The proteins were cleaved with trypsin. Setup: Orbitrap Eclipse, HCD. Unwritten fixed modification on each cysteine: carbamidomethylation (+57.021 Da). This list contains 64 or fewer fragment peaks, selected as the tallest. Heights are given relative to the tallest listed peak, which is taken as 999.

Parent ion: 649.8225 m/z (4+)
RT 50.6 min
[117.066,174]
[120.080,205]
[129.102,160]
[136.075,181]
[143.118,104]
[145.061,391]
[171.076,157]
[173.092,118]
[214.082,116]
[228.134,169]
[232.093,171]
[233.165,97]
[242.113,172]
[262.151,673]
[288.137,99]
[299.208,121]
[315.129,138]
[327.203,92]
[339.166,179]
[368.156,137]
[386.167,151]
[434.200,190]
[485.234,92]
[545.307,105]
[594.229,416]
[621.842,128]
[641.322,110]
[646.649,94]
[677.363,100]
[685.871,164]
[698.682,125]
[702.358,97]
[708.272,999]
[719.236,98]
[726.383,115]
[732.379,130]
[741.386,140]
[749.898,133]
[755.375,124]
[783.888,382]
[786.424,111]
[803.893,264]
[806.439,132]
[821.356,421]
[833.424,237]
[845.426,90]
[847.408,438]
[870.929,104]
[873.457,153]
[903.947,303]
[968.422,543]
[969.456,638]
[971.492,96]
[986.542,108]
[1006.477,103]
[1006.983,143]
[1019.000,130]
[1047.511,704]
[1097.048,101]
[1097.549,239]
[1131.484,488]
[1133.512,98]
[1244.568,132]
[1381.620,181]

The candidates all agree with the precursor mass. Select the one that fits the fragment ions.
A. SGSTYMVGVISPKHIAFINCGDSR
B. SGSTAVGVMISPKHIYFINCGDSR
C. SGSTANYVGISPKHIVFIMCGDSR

Best fit: B
b and y ions that find a matching peak: 9 for A, 20 for B and 8 for C.

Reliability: 99%
Identified fragments: 117.066 = a2+ | 120.080 = immonium F | 136.075 = immonium Y | 145.061 = b2+ | 173.092 = int(TA) | 214.082 = b3-H2O+ | 228.134 = int(IN) | 232.093 = b3+ | 262.151 = y2+ | 288.137 = int(GVM) | 315.129 = b4-H2O+ | 327.203 = int(AVGV) | 386.167 = b5-H2O+ | 434.200 = y4+ | 485.234 = b6-H2O+ | 594.229 = y5+ | 641.322 = b8-H2O+ | 646.649 = y16+++ | 698.682 = y18+++ | 708.272 = y6+ | 755.375 = y12++ | 786.424 = int(PKHIYF) | 803.893 = y13++ | 821.356 = y7+ | 847.408 = y14++ | 903.947 = y15++ | 968.422 = y8+ | 1019.000 = y17++ | 1047.511 = y18++ | 1097.048 = y19++ | 1097.549 = y19++ M+1 | 1131.484 = y9+ | 1244.568 = y10+ | 1381.620 = y11+